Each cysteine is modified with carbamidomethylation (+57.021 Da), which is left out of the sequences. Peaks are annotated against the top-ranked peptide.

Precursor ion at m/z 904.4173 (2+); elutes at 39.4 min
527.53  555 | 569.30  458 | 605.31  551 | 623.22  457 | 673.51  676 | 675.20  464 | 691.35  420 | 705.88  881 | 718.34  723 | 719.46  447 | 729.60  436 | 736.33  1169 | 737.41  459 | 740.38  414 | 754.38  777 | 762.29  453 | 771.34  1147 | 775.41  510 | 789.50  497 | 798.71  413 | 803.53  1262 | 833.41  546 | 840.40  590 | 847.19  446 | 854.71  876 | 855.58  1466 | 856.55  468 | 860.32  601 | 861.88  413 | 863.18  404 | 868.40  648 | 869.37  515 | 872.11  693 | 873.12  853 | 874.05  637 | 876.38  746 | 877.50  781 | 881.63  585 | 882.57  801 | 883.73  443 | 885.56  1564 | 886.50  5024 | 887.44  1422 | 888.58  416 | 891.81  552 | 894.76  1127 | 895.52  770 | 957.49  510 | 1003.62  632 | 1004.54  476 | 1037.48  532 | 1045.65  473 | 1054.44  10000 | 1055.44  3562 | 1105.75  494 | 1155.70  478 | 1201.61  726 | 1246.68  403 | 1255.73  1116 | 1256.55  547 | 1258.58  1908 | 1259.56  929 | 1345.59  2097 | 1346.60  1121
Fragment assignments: y4 at 569.30, b7-H2O at 736.33, b7-H2O 13C at 737.41, b7 at 754.38, y6 at 771.34, y14^2 at 803.53, b8-H2O at 833.41, y8 at 957.49, y9 at 1054.44, y9 13C at 1055.44, y10 at 1201.61, y11 at 1258.58, y11 13C at 1259.56, y12 at 1345.59, y12 13C at 1346.60
What it could be:
  TTFISGFPGESDEQHR - 0.99
Modified residues: none
Molecular formula: C78H114N22O28
Calculated mass: 1806.8173 Da
Share of listed intensity explained: 43%
Backbone bonds with an ion: 8 of 15
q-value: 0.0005
From protein: Uncharacterized protein (CHLRE_06g278142v5, A0A2K3DNZ6)
Species: Chlamydomonas reinhardtii
Residues the ladder does not order: F3-I4, G9-E10, S11-D12, E13-R16

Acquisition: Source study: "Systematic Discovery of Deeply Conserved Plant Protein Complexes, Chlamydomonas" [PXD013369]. Organism(s): Chlamydomonas reinhardtii. Conditions of this sample: run type: fraction series; material: whole cells; fraction: 50. enzyme=trypsin. Fragmentation type: CID. Fragment masses are of low resolution, good to about 0.5 m/z.